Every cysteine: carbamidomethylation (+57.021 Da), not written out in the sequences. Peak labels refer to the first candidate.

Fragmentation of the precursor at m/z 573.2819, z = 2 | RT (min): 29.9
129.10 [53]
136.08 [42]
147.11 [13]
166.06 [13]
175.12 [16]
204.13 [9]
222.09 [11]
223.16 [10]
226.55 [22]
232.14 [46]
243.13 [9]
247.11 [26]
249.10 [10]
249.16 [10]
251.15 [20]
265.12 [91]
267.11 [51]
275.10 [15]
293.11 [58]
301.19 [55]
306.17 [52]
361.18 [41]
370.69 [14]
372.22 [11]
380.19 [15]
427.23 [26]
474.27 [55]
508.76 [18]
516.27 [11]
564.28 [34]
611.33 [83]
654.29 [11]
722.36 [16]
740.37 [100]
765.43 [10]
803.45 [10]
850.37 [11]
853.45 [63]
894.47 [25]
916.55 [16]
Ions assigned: 136.08 = Imm-Y, 175.12 = y1+, 223.16 = int HI-CO, 232.14 = y2+, 243.13 = int IE, 251.15 = int HI, 265.12 = a2+, 275.10 = b2-H2O+, 293.11 = b2+, 306.17 = y5++, 361.18 = y3+, 370.69 = y6++, 380.19 = int IEH, 427.23 = y7++, 474.27 = y4+, 508.76 = y8++, 564.28 = precursor-H2O++, 611.33 = y5+, 654.29 = b5-H2O+, 722.36 = y6-H2O+, 740.37 = y6+, 853.45 = y7+
Candidates, best first:
* EYIEHIEGR (confident)
Mods: none | Theoretical neutral mass: 1144.5513 Da | Intensity explained: 70% | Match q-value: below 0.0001 | Species: Fervidobacterium pennivorans | Precursor neutral mass: 1144.549 Da

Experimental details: The sample was prepared from Fervidobacterium pennivorans DSM 9078. Sample details: strain: DSM 9078; genome: CP003260. The sample was digested using trypsin. Instrument: Orbitrap Exploris 480.